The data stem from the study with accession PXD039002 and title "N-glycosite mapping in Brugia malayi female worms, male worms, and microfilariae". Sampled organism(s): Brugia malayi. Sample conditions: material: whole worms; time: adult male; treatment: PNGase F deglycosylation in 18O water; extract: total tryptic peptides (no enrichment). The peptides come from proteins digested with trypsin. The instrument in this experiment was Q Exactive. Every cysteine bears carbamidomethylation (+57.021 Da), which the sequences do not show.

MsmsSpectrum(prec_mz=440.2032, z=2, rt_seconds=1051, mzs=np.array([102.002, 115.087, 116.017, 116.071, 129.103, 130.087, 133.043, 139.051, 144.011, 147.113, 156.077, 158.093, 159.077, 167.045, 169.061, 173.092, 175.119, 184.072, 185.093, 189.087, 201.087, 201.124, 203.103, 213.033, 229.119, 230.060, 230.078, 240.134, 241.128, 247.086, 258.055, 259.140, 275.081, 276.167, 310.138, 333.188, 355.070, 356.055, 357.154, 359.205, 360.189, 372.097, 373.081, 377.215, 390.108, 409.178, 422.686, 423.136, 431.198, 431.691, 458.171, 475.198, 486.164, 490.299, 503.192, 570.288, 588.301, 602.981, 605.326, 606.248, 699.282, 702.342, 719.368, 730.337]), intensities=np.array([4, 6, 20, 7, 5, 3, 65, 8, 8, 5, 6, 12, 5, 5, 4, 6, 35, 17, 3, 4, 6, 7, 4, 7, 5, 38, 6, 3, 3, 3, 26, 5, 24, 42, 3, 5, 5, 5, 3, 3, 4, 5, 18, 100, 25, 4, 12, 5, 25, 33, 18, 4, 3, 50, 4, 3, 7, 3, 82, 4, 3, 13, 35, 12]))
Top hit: CNDITTR (prob. 99%)
Modifications: only the fixed ones | Monoisotopic mass: 878.3916 Da | Precursor error: +0.3 ppm | Protein match: Bm10358 (Bm10358, A0A0J9XY23) | Location: 23-29 | Neutral mass: 878.392 Da | Stretches of unproven order: none
Peak identities:
377.22 → y3
605.33 → y5
133.04 → a1
490.30 → y4
276.17 → y2
719.37 → y6
175.12 → y1
431.69 → parent-NH3++
258.06 → b2-NH3
431.20 → parent-H2O++
390.11 → b3
275.08 → b2
373.08 → b3-NH3
702.34 → y6-NH3
158.09 → y1-NH3
201.12 → internal-DI-CO
588.30 → y5-NH3
230.08 → internal-ND
372.10 → b3-H2O
229.12 → internal-DI
259.14 → y2-NH3
475.20 → a4
503.19 → b4
203.10 → internal-TT
360.19 → y6++
247.09 → a2
359.21 → y3-H2O
185.09 → internal-TT-H2O
486.16 → b4-NH3